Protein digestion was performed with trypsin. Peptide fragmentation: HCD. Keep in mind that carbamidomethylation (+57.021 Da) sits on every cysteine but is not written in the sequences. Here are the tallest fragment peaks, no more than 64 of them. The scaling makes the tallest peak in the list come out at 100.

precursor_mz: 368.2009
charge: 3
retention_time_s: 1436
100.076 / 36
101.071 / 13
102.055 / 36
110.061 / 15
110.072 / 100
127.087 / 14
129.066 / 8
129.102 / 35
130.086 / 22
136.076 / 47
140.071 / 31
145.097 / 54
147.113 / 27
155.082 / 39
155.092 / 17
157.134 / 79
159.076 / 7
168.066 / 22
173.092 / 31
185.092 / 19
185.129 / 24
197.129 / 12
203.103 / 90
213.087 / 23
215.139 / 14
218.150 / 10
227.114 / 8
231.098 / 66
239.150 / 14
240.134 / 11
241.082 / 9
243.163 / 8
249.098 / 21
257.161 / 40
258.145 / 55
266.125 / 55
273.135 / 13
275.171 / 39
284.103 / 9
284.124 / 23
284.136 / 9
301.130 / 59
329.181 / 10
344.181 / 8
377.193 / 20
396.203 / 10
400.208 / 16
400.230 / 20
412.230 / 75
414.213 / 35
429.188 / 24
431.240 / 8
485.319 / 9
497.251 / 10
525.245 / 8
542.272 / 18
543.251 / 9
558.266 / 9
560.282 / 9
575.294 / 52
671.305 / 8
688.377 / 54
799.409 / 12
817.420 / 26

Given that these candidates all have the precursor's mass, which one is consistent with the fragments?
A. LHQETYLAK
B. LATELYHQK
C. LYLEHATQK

Answer: B

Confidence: high
Marked peaks:
Imm-H 110.072
a2 157.134
y3 412.230
y2-NH3 258.145
y5 688.377
y4 575.294
Imm-Y 136.076
y2-H2O 257.161
y2 275.171
Imm-E 102.055
internal LYH 414.213
y1-H2O 129.102
y1 147.113
y6 817.420
b2 185.129
internal YHQ 429.188
y1-NH3 130.086
internal LYHQ 542.272
y6-H2O++ 400.208
Imm-Q 101.071
y6-H2O 799.409
y4-NH3 558.266
internal TEL 344.181